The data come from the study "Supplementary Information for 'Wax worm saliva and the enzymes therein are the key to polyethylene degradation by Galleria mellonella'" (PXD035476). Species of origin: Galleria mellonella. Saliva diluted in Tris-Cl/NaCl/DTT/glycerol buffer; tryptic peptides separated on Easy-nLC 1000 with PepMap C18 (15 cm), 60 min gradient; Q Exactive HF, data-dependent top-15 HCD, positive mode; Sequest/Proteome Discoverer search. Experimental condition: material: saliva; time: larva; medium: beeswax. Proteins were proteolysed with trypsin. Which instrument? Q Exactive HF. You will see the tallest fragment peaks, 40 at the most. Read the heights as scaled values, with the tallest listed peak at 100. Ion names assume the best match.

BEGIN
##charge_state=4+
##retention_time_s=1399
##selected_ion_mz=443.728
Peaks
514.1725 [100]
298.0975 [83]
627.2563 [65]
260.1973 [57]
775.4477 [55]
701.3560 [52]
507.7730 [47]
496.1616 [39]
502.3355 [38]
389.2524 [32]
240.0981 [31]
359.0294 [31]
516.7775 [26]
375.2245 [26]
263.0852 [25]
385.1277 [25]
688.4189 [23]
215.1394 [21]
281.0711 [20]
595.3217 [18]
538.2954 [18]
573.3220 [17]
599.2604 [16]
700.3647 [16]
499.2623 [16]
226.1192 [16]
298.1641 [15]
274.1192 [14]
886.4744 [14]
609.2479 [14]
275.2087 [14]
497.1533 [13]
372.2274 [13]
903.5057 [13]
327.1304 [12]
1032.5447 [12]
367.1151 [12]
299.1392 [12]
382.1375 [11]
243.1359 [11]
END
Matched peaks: int EI-CO (215.1394); int EI (243.1359); int SW (274.1192); y2 (275.2087); b2 (298.0975); b3-H2O (367.1151); y3-NH3 (372.2274); b3 (385.1277); y3 (389.2524); b4-H2O (496.1616); y4 (502.3355); y8-H2O(2+) (507.7730); b4 (514.1725); y8(2+) (516.7775); y9(2+) (573.3220); a5 (599.2604); b5-H2O (609.2479); b5 (627.2563); y5 (688.4189); y6 (775.4477); y7-NH3 (886.4744); y7 (903.5057); y8 (1032.5447)
Candidate: C[Carbamidomethyl]HSEIIEQSWLNKK, 99%
Formula: C77H122N22O24S | Monoisotopic mass: 1770.8723 Da | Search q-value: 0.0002 | From protein: LOW QUALITY PROTEIN: uncharacterized protein LOC113519879 (LOC113519879, A0ABM3MZ11) | Species: Galleria mellonella | Precursor neutral mass: 1770.883 Da | Order not fixed by the main ion series: C1-H2